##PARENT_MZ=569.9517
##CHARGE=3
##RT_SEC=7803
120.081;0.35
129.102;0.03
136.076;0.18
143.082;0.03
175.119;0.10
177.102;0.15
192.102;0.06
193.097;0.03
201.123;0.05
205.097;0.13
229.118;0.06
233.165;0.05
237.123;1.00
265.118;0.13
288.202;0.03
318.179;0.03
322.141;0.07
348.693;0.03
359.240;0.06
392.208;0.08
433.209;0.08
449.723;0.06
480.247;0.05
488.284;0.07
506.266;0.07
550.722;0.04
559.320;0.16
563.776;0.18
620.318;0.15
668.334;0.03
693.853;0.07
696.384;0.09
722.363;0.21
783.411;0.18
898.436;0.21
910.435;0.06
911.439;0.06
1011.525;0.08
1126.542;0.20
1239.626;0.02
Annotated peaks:
m/z 175.119: y1+
m/z 288.202: y2+
m/z 359.240: y3+
m/z 488.284: y4+
m/z 559.320: y5+
m/z 696.384: y6+
m/z 348.693: y6++
m/z 783.411: y7+
m/z 392.208: y7++
m/z 898.436: y8+
m/z 449.723: y8++
m/z 1011.525: y9+
m/z 506.266: y9++
m/z 1126.542: y10+
m/z 563.776: y10++
m/z 1239.626: y11+
m/z 620.318: y11++
m/z 693.853: y12++
m/z 722.363: y13++
m/z 265.118: b2+
m/z 322.141: b3+
m/z 237.123: a2+
m/z 177.102: internal GF-CO
m/z 201.123: internal ID-CO
m/z 205.097: internal GF
m/z 229.118: internal ID
m/z 318.179: internal GFI
m/z 433.209: internal GFID
m/z 120.081: F immonium
m/z 136.076: Y immonium
Hits: {"TYGFIDLDSHAEALR": "99%"}
Modifications: none; Molecular formula: C76H114N20O25; Monoisotopic mass: 1706.8264 Da; Matched intensity: 91%; From protein: RNA-binding protein 6 (RBM6, P78332); Species: Homo sapiens; Order not fixed by the main ion series: T1-Y2

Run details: In terms of species, the sample is from Homo sapiens. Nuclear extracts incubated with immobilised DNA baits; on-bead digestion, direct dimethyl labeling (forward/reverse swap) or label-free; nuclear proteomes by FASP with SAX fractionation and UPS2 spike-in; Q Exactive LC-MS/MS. Recorded for this sample: material: peripheral blood mononuclear cell nuclear extract; treatment: none (nuclear proteome); extract: nuclear extract, FASP digest; method: label-free, SAX fractionation; fraction: SAX pH 4. Fragmented using HCD.